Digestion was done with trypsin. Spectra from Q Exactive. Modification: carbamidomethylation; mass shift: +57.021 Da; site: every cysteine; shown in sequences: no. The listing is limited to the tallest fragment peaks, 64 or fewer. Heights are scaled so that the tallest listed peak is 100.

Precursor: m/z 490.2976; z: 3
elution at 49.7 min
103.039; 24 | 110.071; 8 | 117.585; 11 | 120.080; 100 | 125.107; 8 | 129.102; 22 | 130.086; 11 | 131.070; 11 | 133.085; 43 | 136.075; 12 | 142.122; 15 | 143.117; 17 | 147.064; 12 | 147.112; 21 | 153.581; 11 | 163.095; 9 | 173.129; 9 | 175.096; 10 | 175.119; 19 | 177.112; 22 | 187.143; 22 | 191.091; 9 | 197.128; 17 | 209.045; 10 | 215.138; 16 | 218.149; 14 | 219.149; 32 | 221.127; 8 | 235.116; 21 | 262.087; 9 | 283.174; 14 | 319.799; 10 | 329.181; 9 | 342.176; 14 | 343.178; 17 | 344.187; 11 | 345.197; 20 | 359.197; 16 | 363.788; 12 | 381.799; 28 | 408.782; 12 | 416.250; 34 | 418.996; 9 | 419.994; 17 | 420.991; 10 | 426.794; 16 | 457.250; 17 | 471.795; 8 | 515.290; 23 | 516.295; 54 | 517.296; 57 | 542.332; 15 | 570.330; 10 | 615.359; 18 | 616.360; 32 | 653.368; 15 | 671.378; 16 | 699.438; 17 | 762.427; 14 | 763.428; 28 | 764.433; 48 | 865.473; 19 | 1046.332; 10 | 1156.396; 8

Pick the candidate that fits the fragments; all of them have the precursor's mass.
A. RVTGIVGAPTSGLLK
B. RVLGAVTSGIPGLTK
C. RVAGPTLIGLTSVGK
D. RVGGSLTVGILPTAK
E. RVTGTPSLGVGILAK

Pick D, RVGGSLTVGILPTAK. Tally of matched b and y ions: 2 for A, 1 for B, 1 for C, 7 for D and 3 for E.

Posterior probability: 99%
Assignments: 120.08 [b2-NH3++], 416.25 [y4], 129.10 [y1-H2O], 147.11 [y1], 699.44 [y7], 457.25 [b5], 671.38 [b7], 653.37 [b7-H2O], 218.15 [y2], 130.09 [y1-NH3], 570.33 [b6]